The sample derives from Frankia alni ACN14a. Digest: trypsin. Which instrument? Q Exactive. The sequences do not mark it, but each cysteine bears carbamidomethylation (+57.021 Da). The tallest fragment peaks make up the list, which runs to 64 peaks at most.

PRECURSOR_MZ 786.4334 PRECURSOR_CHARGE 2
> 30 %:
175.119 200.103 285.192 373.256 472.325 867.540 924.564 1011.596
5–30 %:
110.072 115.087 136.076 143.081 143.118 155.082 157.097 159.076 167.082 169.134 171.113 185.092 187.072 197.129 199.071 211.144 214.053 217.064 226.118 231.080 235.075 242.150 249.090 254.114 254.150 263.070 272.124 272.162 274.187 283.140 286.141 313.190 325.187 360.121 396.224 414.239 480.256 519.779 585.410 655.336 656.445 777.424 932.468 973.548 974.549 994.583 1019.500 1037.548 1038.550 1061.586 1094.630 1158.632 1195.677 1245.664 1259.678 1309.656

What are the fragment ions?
{"y1": 175.119, "y2": 274.187, "y3": 373.256, "y4": 472.325, "y5": 585.410, "y6": 656.445, "y8": 867.540, "y9": 924.564, "y10": 1011.596, "y11": 1158.632, "y12": 1259.678, "b2": 143.081, "b3": 200.103, "b4": 313.190, "b5": 414.239, "y11-CH4SO": 1094.630, "y12-CH4SO": 1195.677, "b5-H2O": 396.224, "a2": 115.087, "a4": 285.192, "parent-H2O²⁺": 777.424, "internal-GL-CO": 143.118, "internal-GP": 155.082, "internal-GL": 171.113, "internal-M[+15.9949]S-H2O": 217.064, "internal-TM[+15.9949]-H2O": 231.080, "internal-M[+15.9949]S": 235.075, "internal-AGL": 242.150, "internal-TM[+15.9949]": 249.090, "internal-GLT-H2O": 254.150, "internal-GLT": 272.162, "internal-PNA": 283.140}

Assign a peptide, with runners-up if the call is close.
AAGLTM[+15.9949]SGPNAIVVVR
Estimated probability: 0.99